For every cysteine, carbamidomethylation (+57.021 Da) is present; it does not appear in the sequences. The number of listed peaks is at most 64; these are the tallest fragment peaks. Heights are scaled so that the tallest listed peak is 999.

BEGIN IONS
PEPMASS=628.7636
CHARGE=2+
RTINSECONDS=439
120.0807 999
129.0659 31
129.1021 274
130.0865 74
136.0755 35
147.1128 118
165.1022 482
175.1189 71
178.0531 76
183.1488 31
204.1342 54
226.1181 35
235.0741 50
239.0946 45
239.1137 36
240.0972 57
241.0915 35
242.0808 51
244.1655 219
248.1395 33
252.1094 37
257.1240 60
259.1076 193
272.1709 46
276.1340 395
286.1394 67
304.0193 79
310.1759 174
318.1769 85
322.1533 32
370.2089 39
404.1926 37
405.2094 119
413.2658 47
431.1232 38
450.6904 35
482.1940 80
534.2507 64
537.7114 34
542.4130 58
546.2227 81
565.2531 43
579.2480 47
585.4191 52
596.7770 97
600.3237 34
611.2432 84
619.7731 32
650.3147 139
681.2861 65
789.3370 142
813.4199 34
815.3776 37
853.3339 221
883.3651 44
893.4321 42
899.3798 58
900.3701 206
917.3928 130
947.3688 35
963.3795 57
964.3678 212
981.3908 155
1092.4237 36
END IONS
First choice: FQQGDM[Oxidation]ESNGK
ID confidence: firm, 99%
Modifications: oxidation on M6
Molecular formula: C50H77N15O21S
Precursor error: -1.0 ppm
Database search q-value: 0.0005
Source protein: Glucose-6-phosphate isomerase (GPI, P06744)
Residues: 352-362
Measured neutral mass: 1255.513 Da
Termini: one end was not made by the enzyme
Order not shown by the fragments: F1-Q2, G4-D5
Peak annotations: 120.0807 [immonium F]; 129.1021 [y1-H2O]; 130.0865 [y1-NH3]; 147.1128 [y1]; 204.1342 [y2]; 248.1395 [a2]; 257.1240 [internal-QQ]; 259.1076 [b2-NH3]; 276.1340 [b2]; 318.1769 [y3]; 404.1926 [b3]; 405.2094 [y4]; 482.1940 [y9-H2O++]; 534.2507 [y5]; 546.2227 [y10-H2O++]; 681.2861 [y6]; 789.3370 [y8-CH4SO]; 853.3339 [y8]; 917.3928 [y9-CH4SO]; 963.3795 [y9-H2O]; 964.3678 [y9-NH3]; 981.3908 [y9]

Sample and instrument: Species sampled: Homo sapiens. Conditions of this sample: material: oocyte (single cell); time: metaphase II; treatment: in vitro maturation. The digestion used trypsin. Peptides were fragmented with HCD and the spectra were recorded on Q Exactive HF.